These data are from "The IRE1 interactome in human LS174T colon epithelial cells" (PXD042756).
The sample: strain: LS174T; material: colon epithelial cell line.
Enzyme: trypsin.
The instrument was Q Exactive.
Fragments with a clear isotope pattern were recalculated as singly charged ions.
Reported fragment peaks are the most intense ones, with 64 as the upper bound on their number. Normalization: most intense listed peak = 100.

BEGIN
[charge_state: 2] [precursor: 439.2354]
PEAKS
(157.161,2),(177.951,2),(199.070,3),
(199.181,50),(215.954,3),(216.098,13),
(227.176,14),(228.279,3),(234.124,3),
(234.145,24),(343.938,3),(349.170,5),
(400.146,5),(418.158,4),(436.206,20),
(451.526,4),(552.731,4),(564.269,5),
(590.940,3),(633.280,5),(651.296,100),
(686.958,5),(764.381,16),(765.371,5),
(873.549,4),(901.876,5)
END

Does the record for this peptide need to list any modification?
No, none to report.

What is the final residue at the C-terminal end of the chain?
Residue: lysine (K).

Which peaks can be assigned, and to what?
234.145: y(2)
349.170: y(3)
436.206: y(4)
564.269: y(5)
651.296: y(6)
764.381: y(7)
227.176: b(2)
633.280: y(6)-H2O
199.181: a(2)
216.098: int SQ
418.158: int SQSD

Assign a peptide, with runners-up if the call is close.
* LLSQSDSK (very high, 99%)

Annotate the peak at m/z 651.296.
Peak m/z 651.296 -> y(6): the last 6 residues (SQSDSK), charge 1+.

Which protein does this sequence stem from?
Myosin-9 (MYH9, P35579), residues 1288 to 1295.

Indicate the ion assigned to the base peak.
The peak at m/z 651.296 comes from y(6), that is, the last 6 residues (SQSDSK), charge 1+.